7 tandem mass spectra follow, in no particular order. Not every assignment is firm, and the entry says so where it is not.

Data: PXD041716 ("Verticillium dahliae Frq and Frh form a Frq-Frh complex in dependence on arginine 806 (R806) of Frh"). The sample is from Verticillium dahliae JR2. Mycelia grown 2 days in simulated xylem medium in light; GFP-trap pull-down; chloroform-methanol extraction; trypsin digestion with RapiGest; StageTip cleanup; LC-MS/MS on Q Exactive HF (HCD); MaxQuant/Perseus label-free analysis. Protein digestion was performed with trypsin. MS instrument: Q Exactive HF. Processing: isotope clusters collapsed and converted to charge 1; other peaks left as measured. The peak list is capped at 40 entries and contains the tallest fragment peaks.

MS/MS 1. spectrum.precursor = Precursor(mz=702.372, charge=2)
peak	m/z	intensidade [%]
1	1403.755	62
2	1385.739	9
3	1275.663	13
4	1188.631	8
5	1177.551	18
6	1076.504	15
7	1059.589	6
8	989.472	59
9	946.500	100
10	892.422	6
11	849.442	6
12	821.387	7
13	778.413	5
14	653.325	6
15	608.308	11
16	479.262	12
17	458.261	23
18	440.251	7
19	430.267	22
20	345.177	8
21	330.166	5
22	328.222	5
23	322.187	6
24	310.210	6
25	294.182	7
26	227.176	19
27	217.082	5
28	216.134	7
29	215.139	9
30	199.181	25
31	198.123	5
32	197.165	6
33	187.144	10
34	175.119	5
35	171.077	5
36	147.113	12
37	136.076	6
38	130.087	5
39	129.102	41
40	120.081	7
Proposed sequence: ILTSPAC(+57.02)TNIGEK
Certainty: strong
Not ruled out: -
Annotation:
ion	m/z
y(1)-H2O	129.102
y(1)-NH3	130.087
y(1)	147.113
a(2)	199.181
b(2)	227.176
b(3)-H2O	310.210
b(3)	328.222
y(7)	821.387
y(8)	892.422
y(9)	989.472
y(10)	1076.504
y(11)	1177.551

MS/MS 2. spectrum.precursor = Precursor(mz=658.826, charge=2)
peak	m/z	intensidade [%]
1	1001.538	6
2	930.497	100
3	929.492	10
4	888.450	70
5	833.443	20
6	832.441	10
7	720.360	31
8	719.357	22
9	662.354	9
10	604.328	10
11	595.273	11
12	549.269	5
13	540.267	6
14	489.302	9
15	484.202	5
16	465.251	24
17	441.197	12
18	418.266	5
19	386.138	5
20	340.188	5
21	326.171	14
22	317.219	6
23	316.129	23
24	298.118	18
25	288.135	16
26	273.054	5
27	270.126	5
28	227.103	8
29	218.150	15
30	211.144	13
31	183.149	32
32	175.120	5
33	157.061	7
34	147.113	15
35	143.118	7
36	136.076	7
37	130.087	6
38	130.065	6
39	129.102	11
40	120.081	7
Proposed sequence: EWLPELAEMAK
Certainty: strong
Not ruled out: -
Annotation:
ion	m/z
y(1)-H2O	129.102
y(1)-NH3	130.087
y(1)	147.113
y(2)	218.150
a(2)	288.135
b(2)-H2O	298.118
b(2)	316.129
int(LPE)	340.188
int(PELAE)	540.267
y(5)	549.269
y(6)	662.354
y(8)	888.450
y(9)	1001.538

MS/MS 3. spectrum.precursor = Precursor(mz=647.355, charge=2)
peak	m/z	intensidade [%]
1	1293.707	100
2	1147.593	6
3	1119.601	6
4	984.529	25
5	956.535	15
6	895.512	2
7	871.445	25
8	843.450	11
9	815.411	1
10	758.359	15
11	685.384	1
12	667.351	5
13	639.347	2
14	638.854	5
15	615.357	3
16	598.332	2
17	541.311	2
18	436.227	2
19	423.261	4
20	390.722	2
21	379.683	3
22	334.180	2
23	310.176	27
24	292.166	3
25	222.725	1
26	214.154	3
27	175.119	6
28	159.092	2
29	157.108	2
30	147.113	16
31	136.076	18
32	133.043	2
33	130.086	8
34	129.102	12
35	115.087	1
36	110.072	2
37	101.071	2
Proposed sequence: RLEAAGC(+57.02)IIYK
Certainty: very strong
Not ruled out: -
Annotation:
ion	m/z
y(1)-H2O	129.102
y(1)-NH3	130.086
imm(C(cam))	133.043
imm(Y)	136.076
y(1)	147.113
y(2)-H2O	292.166
y(2)	310.176
b(7)++	379.683
y(3)	423.261
b(8)++	436.227
b(5)	541.311
b(6)	598.332
b(7)	758.359
a(8)	843.450
b(8)	871.445
a(9)	956.535
b(9)	984.529
a(10)	1119.601
b(10)	1147.593

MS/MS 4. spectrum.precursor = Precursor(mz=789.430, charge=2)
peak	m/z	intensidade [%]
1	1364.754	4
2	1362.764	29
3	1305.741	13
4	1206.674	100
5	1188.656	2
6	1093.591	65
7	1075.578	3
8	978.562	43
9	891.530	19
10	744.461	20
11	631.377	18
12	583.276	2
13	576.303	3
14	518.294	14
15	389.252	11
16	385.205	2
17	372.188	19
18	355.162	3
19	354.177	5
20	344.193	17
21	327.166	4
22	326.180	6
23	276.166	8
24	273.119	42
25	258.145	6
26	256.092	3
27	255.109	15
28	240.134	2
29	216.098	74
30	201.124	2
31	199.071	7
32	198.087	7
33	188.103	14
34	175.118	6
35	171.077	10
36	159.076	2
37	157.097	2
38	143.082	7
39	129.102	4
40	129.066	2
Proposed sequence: NTGVLDSFLIEITR
Certainty: very strong
Not ruled out: -
Annotation:
ion	m/z
int(GV-CO)	129.102
int(GV)	157.097
int(TG)	159.076
y(1)	175.118
a(2)	188.103
b(2)-H2O	198.087
b(2)-NH3	199.071
b(2)	216.098
int(TGV-H2O)	240.134
b(3)-H2O	255.109
b(3)-NH3	256.092
int(TGV)	258.145
b(3)	273.119
y(2)	276.166
a(4)	344.193
b(4)-H2O	354.177
b(4)-NH3	355.162
b(4)	372.188
int(GVLD)	385.205
y(3)	389.252
y(4)	518.294
b(6)-NH3	583.276
y(5)	631.377
y(6)	744.461
y(7)	891.530
y(8)	978.562
y(9)-H2O	1075.578
y(9)	1093.591
y(10)-H2O	1188.656
y(10)	1206.674
y(11)	1305.741
y(12)	1362.764

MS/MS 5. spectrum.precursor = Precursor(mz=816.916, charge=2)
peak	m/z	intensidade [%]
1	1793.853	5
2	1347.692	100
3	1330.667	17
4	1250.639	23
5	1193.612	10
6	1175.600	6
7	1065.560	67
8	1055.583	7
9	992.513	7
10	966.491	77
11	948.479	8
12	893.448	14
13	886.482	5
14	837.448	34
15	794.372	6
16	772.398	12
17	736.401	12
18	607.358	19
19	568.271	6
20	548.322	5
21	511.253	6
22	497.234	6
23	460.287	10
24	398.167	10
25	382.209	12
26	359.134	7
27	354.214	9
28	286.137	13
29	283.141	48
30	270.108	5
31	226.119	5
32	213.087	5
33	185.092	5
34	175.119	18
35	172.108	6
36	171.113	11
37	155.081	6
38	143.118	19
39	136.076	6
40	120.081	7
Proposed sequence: GIDPGQVETEFSVVR
Certainty: very strong
Not ruled out: -
Annotation:
ion	m/z
imm(F)	120.081
a(2)	143.118
int(PG)	155.081
b(2)	171.113
y(1)	175.119
int(DP-CO)	185.092
int(DP)	213.087
int(DPG)	270.108
int(PGQ)	283.141
b(3)	286.137
int(PGQV)	382.209
int(DPGQ)	398.167
y(4)	460.287
int(PGQVE)	511.253
b(6)	568.271
y(5)	607.358
y(6)	736.401
y(7)	837.448
y(8)-H2O	948.479
y(8)	966.491
y(9)	1065.560
y(10)-H2O	1175.600
y(10)	1193.612
y(11)	1250.639
y(12)-NH3	1330.667
y(12)	1347.692

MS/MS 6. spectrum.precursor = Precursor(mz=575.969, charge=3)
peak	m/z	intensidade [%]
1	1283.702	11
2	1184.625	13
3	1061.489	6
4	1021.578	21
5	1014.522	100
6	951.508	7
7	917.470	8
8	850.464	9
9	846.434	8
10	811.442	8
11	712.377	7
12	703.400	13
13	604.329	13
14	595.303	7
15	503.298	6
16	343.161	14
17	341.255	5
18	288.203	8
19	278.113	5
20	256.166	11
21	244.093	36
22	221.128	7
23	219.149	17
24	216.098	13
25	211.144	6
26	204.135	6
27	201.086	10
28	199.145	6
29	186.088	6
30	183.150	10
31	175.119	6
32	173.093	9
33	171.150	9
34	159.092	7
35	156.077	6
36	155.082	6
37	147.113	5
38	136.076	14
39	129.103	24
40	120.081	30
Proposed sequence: ANEYNLPIVSGVQH(+57.02)K
Certainty: very weak
Not ruled out: -
Annotation:
ion	m/z
y(1)-H2O	129.103
imm(Y)	136.076
y(1)	147.113
b(2)	186.088
y(6)	712.377
y(7)	811.442
b(9)	1014.522
y(9)	1021.578

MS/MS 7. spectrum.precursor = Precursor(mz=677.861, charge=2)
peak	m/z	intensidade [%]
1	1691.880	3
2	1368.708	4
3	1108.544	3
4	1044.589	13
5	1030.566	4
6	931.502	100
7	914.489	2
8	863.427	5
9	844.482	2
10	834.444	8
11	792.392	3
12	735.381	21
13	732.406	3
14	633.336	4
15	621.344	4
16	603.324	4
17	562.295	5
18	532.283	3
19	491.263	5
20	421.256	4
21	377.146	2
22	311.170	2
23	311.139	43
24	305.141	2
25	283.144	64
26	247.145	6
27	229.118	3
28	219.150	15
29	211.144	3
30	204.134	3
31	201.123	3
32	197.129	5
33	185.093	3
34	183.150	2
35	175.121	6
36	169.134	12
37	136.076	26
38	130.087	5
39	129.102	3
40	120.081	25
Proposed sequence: YFLPVNAEFVR
Certainty: very strong
Not ruled out: -
Annotation:
ion	m/z
imm(F)	120.081
imm(Y)	136.076
int(PV-CO)	169.134
y(1)	175.121
int(LP-CO)	183.150
int(PV)	197.129
int(LP)	211.144
int(FV-CO)	219.150
int(FV)	247.145
a(2)	283.144
b(2)	311.139
y(5)++	311.170
y(3)	421.256
y(4)-H2O	532.283
y(5)-H2O	603.324
y(5)	621.344
y(6)	735.381
y(7)	834.444
y(8)-NH3	914.489
y(8)	931.502
y(9)	1044.589